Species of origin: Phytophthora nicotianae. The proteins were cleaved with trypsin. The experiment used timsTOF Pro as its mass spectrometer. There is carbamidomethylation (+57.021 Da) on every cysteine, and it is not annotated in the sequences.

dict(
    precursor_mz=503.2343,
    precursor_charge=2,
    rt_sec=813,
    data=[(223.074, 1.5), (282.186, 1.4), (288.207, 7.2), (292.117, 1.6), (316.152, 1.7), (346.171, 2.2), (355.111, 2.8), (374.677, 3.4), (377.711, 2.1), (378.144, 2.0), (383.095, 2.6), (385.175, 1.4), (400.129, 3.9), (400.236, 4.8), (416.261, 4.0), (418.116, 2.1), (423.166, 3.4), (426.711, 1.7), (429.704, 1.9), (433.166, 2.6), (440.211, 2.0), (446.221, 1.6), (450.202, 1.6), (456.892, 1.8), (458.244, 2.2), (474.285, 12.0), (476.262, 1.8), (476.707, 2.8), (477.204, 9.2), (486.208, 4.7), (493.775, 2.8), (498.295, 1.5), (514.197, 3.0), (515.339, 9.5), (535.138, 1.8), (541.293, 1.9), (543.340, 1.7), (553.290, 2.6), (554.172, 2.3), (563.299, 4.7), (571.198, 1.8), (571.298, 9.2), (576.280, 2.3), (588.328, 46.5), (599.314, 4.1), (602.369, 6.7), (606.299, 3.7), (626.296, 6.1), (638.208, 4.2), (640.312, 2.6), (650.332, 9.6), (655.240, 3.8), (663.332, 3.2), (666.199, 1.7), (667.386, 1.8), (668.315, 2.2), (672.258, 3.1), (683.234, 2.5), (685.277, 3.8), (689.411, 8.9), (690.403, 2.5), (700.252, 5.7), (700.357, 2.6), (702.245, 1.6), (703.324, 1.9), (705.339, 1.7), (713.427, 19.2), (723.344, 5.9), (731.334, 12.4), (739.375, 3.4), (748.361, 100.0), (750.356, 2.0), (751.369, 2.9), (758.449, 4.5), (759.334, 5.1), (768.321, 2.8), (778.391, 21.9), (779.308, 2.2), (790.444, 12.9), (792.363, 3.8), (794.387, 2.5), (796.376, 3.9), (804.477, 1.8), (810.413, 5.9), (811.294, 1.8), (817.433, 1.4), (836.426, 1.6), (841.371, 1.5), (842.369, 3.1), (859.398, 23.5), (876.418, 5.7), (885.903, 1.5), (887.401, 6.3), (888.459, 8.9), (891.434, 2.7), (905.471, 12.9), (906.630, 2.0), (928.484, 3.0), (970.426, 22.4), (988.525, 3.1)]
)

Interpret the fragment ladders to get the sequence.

For the precursor at m/z 503.2343 in charge state 2+, the neutral mass is 1004.454 Da.

y series (read from the C-terminus; start 19.018, water plus a proton):
y2 288.207: +269.189 = a gap (could be L/I + R, in either order)
y3 474.285: +186.078 = W
y4 588.328: +114.043 = N
y5 748.361: +160.033 = C(+57.02)
y6 876.418: +128.057 = Q
Final y -> MH+: 129.04 = E

These singly charged ions give only part of the sequence: EQCNW<269.189>.

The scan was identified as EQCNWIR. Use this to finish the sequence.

269.189 = IR (calculated 269.185)
The peptide's calculated mass is 1004.450 Da.

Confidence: very strong, 99%
Peak labels: y2 (288.207), y3 (474.285), y4 (588.328), y5 (748.361), y6 (876.418), y4-NH3 (571.298), y5-NH3 (731.334), y6-NH3 (859.398), b3-H2O (400.129), b5-H2O (700.252)